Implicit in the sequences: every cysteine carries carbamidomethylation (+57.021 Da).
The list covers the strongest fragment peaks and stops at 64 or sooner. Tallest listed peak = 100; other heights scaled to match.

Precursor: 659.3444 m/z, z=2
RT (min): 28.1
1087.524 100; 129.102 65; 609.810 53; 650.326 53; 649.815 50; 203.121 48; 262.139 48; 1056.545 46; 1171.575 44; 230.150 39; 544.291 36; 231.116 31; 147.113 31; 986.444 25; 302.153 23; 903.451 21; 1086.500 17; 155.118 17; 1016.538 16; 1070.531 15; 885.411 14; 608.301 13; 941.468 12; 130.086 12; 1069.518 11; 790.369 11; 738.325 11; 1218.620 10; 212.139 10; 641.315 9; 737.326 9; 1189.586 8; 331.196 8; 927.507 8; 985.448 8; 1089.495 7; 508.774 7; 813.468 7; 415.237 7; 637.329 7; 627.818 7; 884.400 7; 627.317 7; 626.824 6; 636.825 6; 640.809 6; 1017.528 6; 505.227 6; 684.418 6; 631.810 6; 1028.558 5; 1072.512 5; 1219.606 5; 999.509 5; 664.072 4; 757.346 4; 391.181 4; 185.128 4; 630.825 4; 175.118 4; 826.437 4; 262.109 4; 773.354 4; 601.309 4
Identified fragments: 147.11 = y1 +K | 262.14 = y2 +D | 391.18 = y3 +E | 505.23 = y4 +N | 790.37 = y6 +RE | 903.45 = y7 +L | 1016.54 = y8 +L | 508.77 = y8^2 | 544.29 = y9^2 +A | 1218.62 = y10 +M | 609.81 = y10^2 | 231.12 = b2 +VM | 302.15 = b3 +A | 415.24 = b4 +L | 684.42 = b6 +LR | 813.47 = b7 +E | 927.51 = b8 +N | 1056.55 = b9 +E | 1171.58 = b10 +D | 129.10 = y1-18 | 130.09 = y1-17 | 999.51 = y8-17 | 203.12 = a2 | 1028.56 = a9 | 185.13 = int(AL)
Candidates:
1. VMALLRENEDK, 99%
Monoisotopic mass: 1316.6758 Da; Precursor error: -1.2 ppm; Matched intensity: 51%; Bond coverage: 10 of 10

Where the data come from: Experimental condition: run type: standard. Fragmentation | HCD. These are synthetic peptides, not a digest.